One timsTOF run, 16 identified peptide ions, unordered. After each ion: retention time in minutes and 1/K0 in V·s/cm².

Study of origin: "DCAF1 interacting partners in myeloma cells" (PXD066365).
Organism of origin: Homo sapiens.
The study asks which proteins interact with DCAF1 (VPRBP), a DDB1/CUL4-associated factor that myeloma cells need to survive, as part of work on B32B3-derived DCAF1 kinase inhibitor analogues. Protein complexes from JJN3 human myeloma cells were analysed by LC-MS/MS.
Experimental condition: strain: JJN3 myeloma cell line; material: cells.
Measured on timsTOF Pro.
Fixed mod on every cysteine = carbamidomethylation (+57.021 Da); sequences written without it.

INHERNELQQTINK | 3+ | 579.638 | 33.8 min | 0.792
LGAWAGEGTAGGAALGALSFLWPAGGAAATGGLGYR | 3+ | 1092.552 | 115.9 min | 1.242
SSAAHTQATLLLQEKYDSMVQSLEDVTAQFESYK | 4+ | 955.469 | 112.1 min | 1.103
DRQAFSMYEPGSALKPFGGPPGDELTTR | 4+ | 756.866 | 91.0 min | 0.957
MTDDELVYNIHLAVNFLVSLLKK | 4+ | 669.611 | 118.9 min | 0.907
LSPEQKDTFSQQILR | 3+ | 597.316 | 62.1 min | 0.819
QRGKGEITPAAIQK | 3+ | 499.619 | 31.5 min | 0.799
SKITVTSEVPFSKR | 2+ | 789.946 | 49.7 min | 1.027
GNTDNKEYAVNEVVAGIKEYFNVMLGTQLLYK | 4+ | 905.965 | 118.0 min | 1.083
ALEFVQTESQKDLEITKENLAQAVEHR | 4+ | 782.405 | 91.0 min | 0.963
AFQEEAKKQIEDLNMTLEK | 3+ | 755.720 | 80.9 min | 0.920
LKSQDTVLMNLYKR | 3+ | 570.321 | 61.6 min | 0.831
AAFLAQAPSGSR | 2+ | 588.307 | 48.8 min | 0.862
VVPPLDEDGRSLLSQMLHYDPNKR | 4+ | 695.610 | 97.3 min | 0.903
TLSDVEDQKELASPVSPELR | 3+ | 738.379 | 73.7 min | 0.907
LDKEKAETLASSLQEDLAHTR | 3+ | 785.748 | 76.7 min | 1.027